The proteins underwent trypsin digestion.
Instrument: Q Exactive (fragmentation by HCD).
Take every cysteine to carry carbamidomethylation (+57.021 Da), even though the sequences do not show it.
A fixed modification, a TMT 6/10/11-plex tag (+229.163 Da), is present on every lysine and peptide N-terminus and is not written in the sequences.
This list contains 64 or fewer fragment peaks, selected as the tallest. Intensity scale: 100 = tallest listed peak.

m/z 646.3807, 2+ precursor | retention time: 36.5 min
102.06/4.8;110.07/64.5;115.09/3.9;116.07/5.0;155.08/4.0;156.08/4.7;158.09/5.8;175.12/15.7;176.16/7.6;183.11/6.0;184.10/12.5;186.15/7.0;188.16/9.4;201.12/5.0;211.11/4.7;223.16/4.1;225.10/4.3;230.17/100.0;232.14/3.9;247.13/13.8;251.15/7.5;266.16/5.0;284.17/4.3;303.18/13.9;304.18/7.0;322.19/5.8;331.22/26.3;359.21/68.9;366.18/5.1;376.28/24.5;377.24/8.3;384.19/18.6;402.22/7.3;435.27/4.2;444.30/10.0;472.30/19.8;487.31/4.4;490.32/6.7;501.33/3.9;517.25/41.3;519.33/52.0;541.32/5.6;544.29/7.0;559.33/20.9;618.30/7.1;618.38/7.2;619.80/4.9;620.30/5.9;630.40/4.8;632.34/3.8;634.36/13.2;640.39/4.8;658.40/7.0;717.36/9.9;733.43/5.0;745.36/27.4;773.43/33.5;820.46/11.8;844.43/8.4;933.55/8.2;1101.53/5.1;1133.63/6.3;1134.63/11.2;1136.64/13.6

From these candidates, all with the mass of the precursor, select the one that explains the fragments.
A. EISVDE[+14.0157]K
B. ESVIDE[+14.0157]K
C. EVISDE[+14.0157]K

A, EISVDE[+14.0157]K. Matching b and y ions: 11 for A, 7 for B and 7 for C.

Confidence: 0.90
Ion assignments:
102.06: imm E
230.17: tag ion
331.22: a1
359.21: b1
376.28: y1
402.22: y5-NH3²⁺
444.30: a2
472.30: b2
501.33: y2-H2O
519.33: y2
541.32: b3-H2O
559.33: b3
630.40: a4
634.36: y3
640.39: b4-H2O
658.40: b4
733.43: y4
773.43: b5
820.46: y5
933.55: y6